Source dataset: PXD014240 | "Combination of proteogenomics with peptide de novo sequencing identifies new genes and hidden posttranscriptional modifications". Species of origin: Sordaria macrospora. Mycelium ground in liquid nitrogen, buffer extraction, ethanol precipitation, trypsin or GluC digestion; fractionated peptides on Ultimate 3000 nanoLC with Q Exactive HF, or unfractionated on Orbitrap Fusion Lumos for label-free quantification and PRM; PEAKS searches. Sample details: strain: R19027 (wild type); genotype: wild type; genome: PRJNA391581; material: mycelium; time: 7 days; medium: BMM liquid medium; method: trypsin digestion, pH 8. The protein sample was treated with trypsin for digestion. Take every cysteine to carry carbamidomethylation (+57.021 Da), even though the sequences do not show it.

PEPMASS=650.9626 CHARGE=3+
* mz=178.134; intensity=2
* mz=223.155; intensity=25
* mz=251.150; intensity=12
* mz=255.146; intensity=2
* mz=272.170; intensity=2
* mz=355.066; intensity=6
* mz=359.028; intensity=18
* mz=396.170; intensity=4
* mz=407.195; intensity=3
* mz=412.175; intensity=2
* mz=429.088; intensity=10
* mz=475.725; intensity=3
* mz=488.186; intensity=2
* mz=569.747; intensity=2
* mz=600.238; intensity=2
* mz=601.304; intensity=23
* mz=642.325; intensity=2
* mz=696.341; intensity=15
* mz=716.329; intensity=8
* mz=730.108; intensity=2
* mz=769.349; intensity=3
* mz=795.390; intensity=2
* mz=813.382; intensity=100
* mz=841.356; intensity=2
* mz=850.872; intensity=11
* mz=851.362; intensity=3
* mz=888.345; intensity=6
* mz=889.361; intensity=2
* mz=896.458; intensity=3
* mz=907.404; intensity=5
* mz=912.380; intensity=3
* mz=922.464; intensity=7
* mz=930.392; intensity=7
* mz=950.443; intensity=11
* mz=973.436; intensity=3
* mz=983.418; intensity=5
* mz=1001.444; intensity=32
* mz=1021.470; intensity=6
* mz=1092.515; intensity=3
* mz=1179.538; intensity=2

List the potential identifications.
HIM[+31.9898]GEATSAAHPDGSANPR
Chance of being right: 0.90
Alternative assignments: none found

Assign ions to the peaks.
223.155: a2+
251.150: b2+
255.146: y2-NH3+
272.170: y2+
396.170: b3-H2O+
407.195: y8++
475.725: y9++
569.747: b11++
600.238: b5+
601.304: y6+
716.329: y7+
769.349: y16++
813.382: y8+
841.356: b8-H2O+
850.872: y17++
907.404: y18++
912.380: b9-H2O+
930.392: b9+
950.443: y9+
973.436: a10+
983.418: b10-H2O+
1001.444: b10+
1021.470: y10+
1092.515: y11+
1179.538: y12+

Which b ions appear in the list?
b2, b5, b9, b10 and b11.

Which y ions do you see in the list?
y2, y6, y7, y8, y9, y10, y11, y12, y16, y17 and y18.